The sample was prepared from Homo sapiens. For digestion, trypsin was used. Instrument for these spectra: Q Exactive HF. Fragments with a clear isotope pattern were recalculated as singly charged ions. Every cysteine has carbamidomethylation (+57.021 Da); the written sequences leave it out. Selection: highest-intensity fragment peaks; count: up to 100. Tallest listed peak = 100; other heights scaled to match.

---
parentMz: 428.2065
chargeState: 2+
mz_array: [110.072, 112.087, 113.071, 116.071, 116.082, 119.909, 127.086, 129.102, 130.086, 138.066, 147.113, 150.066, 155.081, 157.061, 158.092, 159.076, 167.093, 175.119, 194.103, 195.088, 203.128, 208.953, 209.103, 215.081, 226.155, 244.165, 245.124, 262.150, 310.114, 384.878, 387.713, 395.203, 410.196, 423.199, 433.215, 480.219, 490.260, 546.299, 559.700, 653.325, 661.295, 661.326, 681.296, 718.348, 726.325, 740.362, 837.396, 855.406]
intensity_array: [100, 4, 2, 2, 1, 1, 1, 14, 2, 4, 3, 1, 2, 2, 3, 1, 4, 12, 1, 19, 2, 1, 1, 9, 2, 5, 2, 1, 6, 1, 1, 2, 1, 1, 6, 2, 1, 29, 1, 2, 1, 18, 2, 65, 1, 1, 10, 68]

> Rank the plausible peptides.
#1 HGDLGNSR - 0.99

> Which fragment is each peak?
110.07 = imm. H, 855.41 = parent, 718.35 = y7, 546.30 = y5, 195.09 = b2, 661.33 = y6, 175.12 = y1, 310.11 = b3, 433.22 = y4, 167.09 = a2, 112.09 = imm. R-NH3, 158.09 = y1-NH3, 395.20 = a4, 681.30 = b7, 480.22 = b5, 245.12 = y2-NH3, 262.15 = y2, 423.20 = b4

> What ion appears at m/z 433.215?
Peak at m/z 433.215, assigned y4: the last 4 residues (GNSR), charge 1+.

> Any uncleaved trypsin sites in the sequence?
Zero.

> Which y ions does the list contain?
y1, y2, y4, y5, y6 and y7.

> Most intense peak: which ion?
The ion at m/z 110.072 is imm. H, corresponding to the immonium ion of histidine.